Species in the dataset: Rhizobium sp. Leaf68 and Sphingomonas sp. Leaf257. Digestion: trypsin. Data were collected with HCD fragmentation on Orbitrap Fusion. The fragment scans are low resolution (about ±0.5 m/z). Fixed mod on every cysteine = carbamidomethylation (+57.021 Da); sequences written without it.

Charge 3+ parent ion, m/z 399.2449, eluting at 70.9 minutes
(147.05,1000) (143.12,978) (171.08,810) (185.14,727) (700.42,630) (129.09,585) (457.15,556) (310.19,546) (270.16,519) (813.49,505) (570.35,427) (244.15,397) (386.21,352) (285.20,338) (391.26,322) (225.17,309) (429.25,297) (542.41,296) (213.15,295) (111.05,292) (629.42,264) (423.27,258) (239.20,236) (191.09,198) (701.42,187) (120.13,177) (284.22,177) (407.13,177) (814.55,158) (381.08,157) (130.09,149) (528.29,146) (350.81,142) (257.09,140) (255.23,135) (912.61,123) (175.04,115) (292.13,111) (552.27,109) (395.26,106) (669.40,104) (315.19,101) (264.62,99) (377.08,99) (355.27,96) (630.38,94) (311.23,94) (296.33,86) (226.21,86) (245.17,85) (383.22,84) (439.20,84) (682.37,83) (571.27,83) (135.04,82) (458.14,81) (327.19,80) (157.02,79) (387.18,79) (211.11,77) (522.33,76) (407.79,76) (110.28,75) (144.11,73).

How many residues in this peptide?
The peptide is 11 residues long.

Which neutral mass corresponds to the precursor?
M = (m/z − 1.00728) × 3 = 1194.713 Da.

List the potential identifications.
IGLVLATHFPK
Confidence in the match: 99%

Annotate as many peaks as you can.
y(1)+ at 147.05 | y(2)+ at 244.15 | y(3)+ at 391.26 | y(4)+ at 528.29 | y(5)+ at 629.42 | y(5)++ at 315.19 | y(6)+ at 700.42 | y(6)++ at 350.81 | y(7)+ at 813.49 | y(7)++ at 407.13 | y(8)+ at 912.61 | y(8)++ at 457.15 | b(2)+ at 171.08 | b(3)+ at 284.22 | b(4)+ at 383.22 | y(1)-H2O+ at 129.09 | y(6)-H2O+ at 682.37 | a(2)+ at 143.12 | a(4)+ at 355.27 | immonium H at 110.28 | immonium F at 120.13 | y(5)+ isotope at 630.38 | y(6)+ isotope at 701.42 | y(7)+ isotope at 814.55

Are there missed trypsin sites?
No site was missed.

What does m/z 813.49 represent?
m/z 813.49 is identified as y(7)+, representing the last 7 residues (LATHFPK), charge 1+.

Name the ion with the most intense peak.
m/z 147.05 represents y(1)+, namely the last residue (K), charge 1+.